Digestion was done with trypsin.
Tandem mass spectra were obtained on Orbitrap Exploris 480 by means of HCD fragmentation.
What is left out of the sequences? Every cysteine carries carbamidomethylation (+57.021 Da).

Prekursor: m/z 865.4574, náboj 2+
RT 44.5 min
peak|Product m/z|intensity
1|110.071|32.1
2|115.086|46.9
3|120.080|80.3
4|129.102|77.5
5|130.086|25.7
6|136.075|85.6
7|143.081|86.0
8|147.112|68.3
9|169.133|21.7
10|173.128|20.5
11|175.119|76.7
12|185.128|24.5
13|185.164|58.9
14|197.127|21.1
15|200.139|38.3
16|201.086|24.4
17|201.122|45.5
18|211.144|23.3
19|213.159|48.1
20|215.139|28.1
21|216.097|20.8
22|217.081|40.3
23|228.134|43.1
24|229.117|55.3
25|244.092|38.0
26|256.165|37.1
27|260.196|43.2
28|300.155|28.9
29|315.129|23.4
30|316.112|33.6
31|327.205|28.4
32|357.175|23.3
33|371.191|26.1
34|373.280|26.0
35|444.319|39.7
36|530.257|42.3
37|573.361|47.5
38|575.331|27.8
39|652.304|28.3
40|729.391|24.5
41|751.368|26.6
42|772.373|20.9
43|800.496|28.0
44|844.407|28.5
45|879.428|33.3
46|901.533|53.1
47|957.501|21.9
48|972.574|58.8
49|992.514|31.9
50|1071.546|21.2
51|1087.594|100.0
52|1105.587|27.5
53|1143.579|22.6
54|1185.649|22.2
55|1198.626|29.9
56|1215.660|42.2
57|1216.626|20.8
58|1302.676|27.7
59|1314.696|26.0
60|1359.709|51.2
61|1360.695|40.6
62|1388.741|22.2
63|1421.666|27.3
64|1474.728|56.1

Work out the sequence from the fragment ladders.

With m/z 865.4574 and charge 2+, the precursor has a neutral mass of 1728.900 Da.

y ions: C-terminus first, starting mass water plus a proton (19.018):
y1 147.112: +128.094 = K
y2 260.196: +113.084 = L/I
y3 373.280: +113.084 = L/I
y4 444.319: +71.039 = A
y5 573.361: +129.042 = E
y7 800.496: +227.135 = maybe A + R, or L/I + N, or Q + V; order not shown
y8 901.533: +101.037 = T
y9 972.574: +71.041 = A
y10 1087.594: +115.020 = D
y11 1215.660: +128.066 = Q
y12 1302.676: +87.016 = S
y13 1359.709: +57.033 = G
y14 1474.728: +115.019 = D
Whole peptide (MH+) minus the last y ion: 255.18 = maybe R + V; order not shown

b-ion ladder, read starting at the N-terminus, from a single proton (1.007):
b2 143.081: +142.074 = a mass that would fit A + A
b3 256.165: +113.084 = L/I
b4 371.191: +115.026 = D

Together the steps give [142.074 Da]LDGSQDAT[227.135 Da]EALLK, with each open stretch written as its mass. Leu and Ile weigh the same, so both are written L.

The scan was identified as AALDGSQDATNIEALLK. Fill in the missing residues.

AA weighs 142.074, for the gap of 142.074.
NI weighs 227.127, for the gap of 227.135.
Total: 1728.889 Da calculated, 1728.900 Da from the precursor.

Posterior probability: 90%
Peak identities:
| m/z | ion |
|---|---|
| 115.086 | a2 |
| 129.102 | y1-H2O |
| 130.086 | y1-NH3 |
| 143.081 | b2 |
| 147.112 | y1 |
| 256.165 | b3 |
| 260.196 | y2 |
| 300.155 | int(ALD) |
| 315.129 | int(QDA) |
| 357.175 | int(NIE) |
| 371.191 | b4 |
| 373.280 | y3 |
| 444.319 | y4 |
| 573.361 | y5 |
| 800.496 | y7 |
| 901.533 | y8 |
| 972.574 | y9 |
| 1087.594 | y10 |
| 1198.626 | y11-NH3 |
| 1215.660 | y11 |
| 1302.676 | y12 |
| 1359.709 | y13 |
| 1474.728 | y14 |